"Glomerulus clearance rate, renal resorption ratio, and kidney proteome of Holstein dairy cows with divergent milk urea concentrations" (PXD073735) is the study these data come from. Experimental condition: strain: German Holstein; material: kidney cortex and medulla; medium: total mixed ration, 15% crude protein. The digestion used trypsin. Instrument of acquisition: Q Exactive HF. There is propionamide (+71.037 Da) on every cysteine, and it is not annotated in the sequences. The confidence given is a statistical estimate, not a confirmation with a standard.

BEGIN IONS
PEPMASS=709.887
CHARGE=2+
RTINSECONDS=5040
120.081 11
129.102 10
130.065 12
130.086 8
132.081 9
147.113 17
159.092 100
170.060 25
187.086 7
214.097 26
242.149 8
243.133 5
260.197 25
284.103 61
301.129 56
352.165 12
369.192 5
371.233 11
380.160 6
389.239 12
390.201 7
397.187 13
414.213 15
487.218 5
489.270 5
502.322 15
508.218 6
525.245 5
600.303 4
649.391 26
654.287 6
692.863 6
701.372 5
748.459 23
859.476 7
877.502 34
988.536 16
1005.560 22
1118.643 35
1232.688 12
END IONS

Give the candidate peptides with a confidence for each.
#1 WNLQEVFLELK (99%)

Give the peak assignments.
immonium F (120.081), y_1-H2O+ (129.102), y_1-NH3+ (130.086), y_1+ (147.113), immonium W (159.092), LQ internal (242.149), LE internal (243.133), y_2+ (260.197), b_2-NH3+ (284.103), b_2+ (301.129), y_3+ (389.239), FLE internal (390.201), b_3-NH3+ (397.187), b_3+ (414.213), EVFL internal (489.270), y_4+ (502.322), b_4-NH3+ (525.245), y_5+ (649.391), b_5-NH3+ (654.287), parent-NH3++ (701.372), y_6+ (748.459), y_7+ (877.502), y_8-NH3+ (988.536), y_8+ (1005.560), y_9+ (1118.643), y_10+ (1232.688)